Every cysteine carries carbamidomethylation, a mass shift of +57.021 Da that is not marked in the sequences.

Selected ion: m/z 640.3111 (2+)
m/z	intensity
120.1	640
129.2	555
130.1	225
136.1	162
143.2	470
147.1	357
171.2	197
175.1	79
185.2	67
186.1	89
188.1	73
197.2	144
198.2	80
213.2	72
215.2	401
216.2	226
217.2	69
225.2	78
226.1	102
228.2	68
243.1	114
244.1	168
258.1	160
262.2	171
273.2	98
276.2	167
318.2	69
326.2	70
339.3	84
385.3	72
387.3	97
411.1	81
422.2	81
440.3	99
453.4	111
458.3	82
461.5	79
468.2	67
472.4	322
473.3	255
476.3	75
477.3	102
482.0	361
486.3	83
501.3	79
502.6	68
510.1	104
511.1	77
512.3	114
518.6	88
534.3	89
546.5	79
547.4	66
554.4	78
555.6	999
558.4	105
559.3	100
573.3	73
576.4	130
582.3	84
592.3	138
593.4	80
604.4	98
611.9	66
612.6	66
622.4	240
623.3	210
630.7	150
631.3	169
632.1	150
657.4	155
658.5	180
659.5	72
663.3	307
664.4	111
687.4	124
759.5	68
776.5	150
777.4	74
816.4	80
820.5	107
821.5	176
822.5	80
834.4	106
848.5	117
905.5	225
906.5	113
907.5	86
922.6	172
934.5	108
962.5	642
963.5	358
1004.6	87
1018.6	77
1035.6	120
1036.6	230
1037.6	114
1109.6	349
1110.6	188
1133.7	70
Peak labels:
* 120.1 = immonium F
* 129.2 = y1-H2O
* 143.2 = a2
* 147.1 = y1
* 171.2 = b2
* 276.2 = y2
* 318.2 = b3
* 387.3 = y3-H2O or y6-H2O²⁺
* 453.4 = y8²⁺
* 482.0 = y9²⁺
* 534.3 = y4
* 555.6 = y10²⁺
* 611.9 = y11²⁺
* 631.3 = p-H2O²⁺
* 663.3 = y5
* 664.4 = y5 13C
* 848.5 = y7
* 905.5 = y8
* 906.5 = y8 13C
* 962.5 = y9
* 963.5 = y9 13C
* 1004.6 = b10
* 1109.6 = y10
* 1110.6 = y10 13C
* 1133.7 = b11
Proposed sequence: GLFGGGKEEEEK 0.99
PTMs: none; Chemical formula: C55H86N14O21; Calculated mass: 1278.6092 Da; Bond coverage: 9 of 11; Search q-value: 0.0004; Protein match: C2 domain-containing protein (A0A913YG55); Location: 122-133; Neutral mass: 1278.608 Da

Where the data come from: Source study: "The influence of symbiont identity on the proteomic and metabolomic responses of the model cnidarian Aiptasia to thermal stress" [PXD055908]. Organism of origin: Exaiptasia diaphana. Experimental condition: material: host tissue fraction (symbionts removed). The peptides come from proteins digested with trypsin. These are HCD spectra acquired on Orbitrap Fusion Lumos. Low-resolution MS/MS; allow 0.5 m/z on fragment masses.